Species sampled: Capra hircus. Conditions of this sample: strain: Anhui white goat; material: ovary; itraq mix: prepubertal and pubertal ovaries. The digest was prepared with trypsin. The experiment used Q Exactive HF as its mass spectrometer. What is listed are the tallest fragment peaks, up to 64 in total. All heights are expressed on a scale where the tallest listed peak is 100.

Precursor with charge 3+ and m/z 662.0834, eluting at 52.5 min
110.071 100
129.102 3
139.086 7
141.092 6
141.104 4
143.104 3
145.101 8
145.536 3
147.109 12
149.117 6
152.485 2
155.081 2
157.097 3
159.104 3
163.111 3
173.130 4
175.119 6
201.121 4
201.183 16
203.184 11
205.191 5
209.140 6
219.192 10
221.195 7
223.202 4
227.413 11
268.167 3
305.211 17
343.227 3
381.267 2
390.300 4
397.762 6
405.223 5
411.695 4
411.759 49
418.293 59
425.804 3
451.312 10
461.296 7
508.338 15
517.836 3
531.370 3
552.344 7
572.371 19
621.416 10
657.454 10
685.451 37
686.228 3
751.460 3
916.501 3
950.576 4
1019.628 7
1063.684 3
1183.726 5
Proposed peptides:
1) [+304.2054]-IPGIHVLSLEIGK[+304.2054] - very high
PTMs: an iTRAQ 8-plex tag on the N-terminus and an iTRAQ 8-plex tag on K13; Chemical formula: C78[13C]14H158N22[15N]2O23; Calculated monoisotopic mass: 1983.2342 Da; Precursor error: -2.9 ppm; Bond coverage: 9 of 12; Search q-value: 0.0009; Protein: Palmitoyl-protein thioesterase 1 (PPT1, A0A8C2N865); Residues: 62-74
Peak identities:
y1	451.312
y2	508.338
y3	621.416
y6	950.576
y7	1063.684
b1	418.293
b3	572.371
b4	685.451
b5²⁺	411.759
b6²⁺	461.296
b7²⁺	517.836
b8-H2O²⁺	552.344
a1	390.300
a4	657.454
internal PG	155.081
internal LS-CO	173.130
internal LS	201.121
internal PGI	268.167
internal PGIH	405.223
immonium H	110.071
whole tag	305.211